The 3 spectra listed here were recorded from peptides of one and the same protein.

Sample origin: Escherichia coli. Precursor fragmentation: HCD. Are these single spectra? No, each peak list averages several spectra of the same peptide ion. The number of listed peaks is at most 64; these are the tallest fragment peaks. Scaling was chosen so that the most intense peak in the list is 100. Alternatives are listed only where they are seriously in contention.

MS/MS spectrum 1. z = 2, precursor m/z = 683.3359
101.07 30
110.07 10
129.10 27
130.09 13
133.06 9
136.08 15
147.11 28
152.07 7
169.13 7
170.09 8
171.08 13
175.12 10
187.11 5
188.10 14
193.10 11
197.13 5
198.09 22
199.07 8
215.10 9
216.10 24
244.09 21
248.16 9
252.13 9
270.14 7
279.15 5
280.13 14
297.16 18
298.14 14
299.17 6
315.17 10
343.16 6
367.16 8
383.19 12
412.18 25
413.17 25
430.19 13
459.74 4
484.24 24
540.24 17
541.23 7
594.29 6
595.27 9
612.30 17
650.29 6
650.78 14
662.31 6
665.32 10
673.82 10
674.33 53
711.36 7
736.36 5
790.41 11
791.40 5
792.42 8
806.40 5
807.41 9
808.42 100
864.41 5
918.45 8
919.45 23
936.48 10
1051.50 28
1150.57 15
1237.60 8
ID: QSVDQPVQTGY(ox)K (0.99)
Identified fragments: y7 = 808.42, precursor-H2O²⁺ = 674.33, a1 = 101.07, y9 = 1051.50, y1 = 147.11, y1-H2O = 129.10, b4-H2O = 412.18, b4-NH3 = 413.17, b2 = 216.10, y4 = 484.24, y8-NH3 = 919.45, b2-H2O = 198.09, DQ internal = 244.09, b3-H2O = 297.16, b5-H2O = 540.24, y5 = 612.30, y10 = 1150.57, imm. Y = 136.08, a2 = 188.10, b3-NH3 = 298.14, y1-NH3 = 130.09, b4 = 430.19, y3 = 383.19, y7-H2O = 790.41, b3 = 315.17, y8 = 936.48, y5-NH3 = 595.27, VD internal = 215.10, b2-NH3 = 199.07, y11 = 1237.60, y6 = 711.36, PV-CO internal = 169.13, VDQ internal = 343.16, PVQTGY(ox) internal = 662.31, y5-H2O = 594.29, SV internal = 187.11, y7-NH3 = 791.40, PV internal = 197.13, b7-H2O = 736.36, y8-H2O²⁺ = 459.74

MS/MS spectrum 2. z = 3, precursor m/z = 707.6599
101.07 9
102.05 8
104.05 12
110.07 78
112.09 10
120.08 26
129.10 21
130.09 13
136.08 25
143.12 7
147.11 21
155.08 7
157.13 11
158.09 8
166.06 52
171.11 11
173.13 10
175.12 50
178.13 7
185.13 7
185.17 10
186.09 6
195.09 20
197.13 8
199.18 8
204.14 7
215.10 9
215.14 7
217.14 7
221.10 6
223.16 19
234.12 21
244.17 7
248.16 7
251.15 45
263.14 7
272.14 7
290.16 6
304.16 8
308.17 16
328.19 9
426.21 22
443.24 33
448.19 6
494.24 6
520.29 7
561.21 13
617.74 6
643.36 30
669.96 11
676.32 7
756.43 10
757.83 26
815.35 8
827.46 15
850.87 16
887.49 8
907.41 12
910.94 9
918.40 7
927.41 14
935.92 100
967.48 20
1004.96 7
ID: IHGLADC(cam)MQGEMISLPGNR with a sodium ion in place of a proton (+21.982 Da) (unlocalised) (0.99)
Identified fragments: y17²⁺ = 935.92, imm. H = 110.07, y1 = 175.12, b2 = 251.15, y4 = 443.24, y6 = 643.36, y13²⁺ = 757.83, y4-NH3 = 426.21, HG internal = 195.09, a2 = 223.16, b3 = 308.17, y15²⁺ = 850.87, y17-NH3²⁺ = 927.41, imm. M = 104.05, y16²⁺ = 907.41, GL internal = 171.11, LA-CO internal = 157.13, y18³⁺ = 669.96, imm. R-NH3 = 112.09, y7 = 756.43, imm. Q = 101.07, y14²⁺ = 815.35, y8 = 887.49, b6²⁺ = 304.16, y1-NH3 = 158.09, GL-CO internal = 143.12, LA internal = 185.13, PG internal = 155.08, y2-NH3 = 272.14, b11²⁺ = 617.74, QG internal = 186.09, b3-H2O = 290.16

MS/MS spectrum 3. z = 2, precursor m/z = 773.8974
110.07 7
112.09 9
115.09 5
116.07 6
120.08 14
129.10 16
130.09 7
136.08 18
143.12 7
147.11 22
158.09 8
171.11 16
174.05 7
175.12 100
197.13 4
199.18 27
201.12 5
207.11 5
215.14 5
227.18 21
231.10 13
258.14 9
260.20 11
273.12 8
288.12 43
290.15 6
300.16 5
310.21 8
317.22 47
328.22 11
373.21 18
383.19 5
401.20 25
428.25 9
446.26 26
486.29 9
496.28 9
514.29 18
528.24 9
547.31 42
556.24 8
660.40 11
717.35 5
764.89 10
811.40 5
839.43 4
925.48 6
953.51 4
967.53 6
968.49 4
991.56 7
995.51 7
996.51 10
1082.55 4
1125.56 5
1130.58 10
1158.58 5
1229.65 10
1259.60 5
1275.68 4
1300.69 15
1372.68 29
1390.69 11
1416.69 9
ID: IGSFEAALLAYVDR, carrying a sodium ion in place of a proton (+21.982 Da) at an undetermined site (0.99)
Identified fragments: y1 = 175.12, b13 = 1372.68, imm. Y = 136.08, b2 = 171.11, imm. F = 120.08, precursor-H2O²⁺ = 764.89, a11 = 1130.58, b3 = 258.14, imm. R-NH3 = 112.09, a5 = 528.24, y13-NH3 = 1416.69, y1-NH3 = 158.09, y2-NH3 = 273.12, b5 = 556.24, y9 = 991.56, b10 = 995.51, a2 = 143.12, a10 = 967.53, y2 = 290.15, y13²⁺ = 717.35, b11 = 1158.58, y10-NH3 = 1125.56, b8 = 811.40

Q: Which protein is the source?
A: ATP synthase subunit alpha (atpA, P0ABB0).

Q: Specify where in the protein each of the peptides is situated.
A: IHGLADCMQGEMISLPGNR (41-59), QSVDQPVQTGYK (140-151), IGSFEAALLAYVDR (464-477).

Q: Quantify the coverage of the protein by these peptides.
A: The sequence coverage is 45 of 513 residues, equal to 9%.